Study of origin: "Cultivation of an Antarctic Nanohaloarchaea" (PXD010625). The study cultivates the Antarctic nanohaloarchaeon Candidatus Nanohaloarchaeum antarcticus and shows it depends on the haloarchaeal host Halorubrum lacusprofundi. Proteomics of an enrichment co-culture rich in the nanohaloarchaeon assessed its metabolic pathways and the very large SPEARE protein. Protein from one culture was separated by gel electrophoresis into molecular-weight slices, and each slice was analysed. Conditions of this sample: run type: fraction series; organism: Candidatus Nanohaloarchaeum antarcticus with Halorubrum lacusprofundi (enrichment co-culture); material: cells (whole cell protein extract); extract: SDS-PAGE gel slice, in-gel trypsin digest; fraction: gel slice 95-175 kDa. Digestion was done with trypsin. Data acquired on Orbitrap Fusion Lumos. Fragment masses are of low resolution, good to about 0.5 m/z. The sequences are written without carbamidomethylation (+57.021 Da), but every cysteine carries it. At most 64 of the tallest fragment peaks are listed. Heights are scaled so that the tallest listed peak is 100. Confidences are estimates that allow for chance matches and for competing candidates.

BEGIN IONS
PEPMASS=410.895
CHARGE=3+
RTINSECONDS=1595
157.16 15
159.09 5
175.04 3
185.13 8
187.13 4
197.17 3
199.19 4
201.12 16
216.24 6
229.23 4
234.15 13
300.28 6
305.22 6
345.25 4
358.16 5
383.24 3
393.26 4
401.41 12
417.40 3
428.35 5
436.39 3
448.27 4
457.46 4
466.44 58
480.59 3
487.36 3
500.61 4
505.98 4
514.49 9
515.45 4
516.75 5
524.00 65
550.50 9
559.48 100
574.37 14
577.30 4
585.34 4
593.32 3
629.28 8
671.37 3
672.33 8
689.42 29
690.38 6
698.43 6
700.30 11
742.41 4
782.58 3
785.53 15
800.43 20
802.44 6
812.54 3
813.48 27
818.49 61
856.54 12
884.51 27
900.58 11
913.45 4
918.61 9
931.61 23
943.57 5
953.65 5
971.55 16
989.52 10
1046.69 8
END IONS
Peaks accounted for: 234.15 [y(2)], 305.22 [y(3)], 574.37 [y(5)], 689.42 [y(6)], 345.25 [y(6) 2+], 818.49 [y(7)], 931.61 [y(8)], 466.44 [y(8) 2+], 1046.69 [y(9)], 524.00 [y(9) 2+], 559.48 [y(10) 2+], 185.13 [b(2)], 300.28 [b(3)], 813.48 [b(7)], 216.24 [y(2)-H2O], 800.43 [y(7)-H2O], 550.50 [y(10)-H2O 2+], 157.16 [a(2)], 690.38 [y(6) iso1]
Candidates, best first:
* IADLEDRIASK (prob. 0.99)
Molecular formula: C52H91N15O19; Calculated mass: 1229.6616 Da; Backbone bonds with an ion: 9 of 10; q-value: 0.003; Residues the ladder does not order: S10-K11